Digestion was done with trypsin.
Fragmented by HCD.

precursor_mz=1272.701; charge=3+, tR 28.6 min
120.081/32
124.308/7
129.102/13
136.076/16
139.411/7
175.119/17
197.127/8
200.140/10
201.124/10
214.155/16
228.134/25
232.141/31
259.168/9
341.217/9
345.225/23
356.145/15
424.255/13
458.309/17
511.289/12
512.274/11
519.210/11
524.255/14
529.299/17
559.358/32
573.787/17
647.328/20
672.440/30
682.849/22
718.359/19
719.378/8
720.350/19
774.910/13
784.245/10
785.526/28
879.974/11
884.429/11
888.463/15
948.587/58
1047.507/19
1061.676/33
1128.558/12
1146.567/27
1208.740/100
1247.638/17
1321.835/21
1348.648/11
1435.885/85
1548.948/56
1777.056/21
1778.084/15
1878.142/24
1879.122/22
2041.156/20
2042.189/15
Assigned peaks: y1 (175.119), y2 (232.141), y3 (345.225), y4 (458.309), y5 (559.358), y6 (672.440), y7 (785.526), y8 (948.587), y9 (1061.676), y10 (1208.740), y11 (1321.835), y12 (1435.885), y13 (1548.948), y15 (1777.056), y17 (2041.156), b5 (529.299), b8 (884.429), b9 (1047.507), b10 (1146.567), b4-H2O (424.255), b5-H2O (511.289), b5-NH3 (512.274), b10-H2O (1128.558), a2 (214.155), internal LN-CO (200.140), internal LS (201.124), internal LN (228.134), internal LNL (341.217), internal PEE (356.145), internal PEEY (519.210), imm F (120.081), imm Y (136.076)
Candidate: QLSLSPEEYVFAALNLYTDIINIFLYILTIIGR [99%]
Mods: none | Elemental formula: C182H283N39O50 | Intensity explained: 73% | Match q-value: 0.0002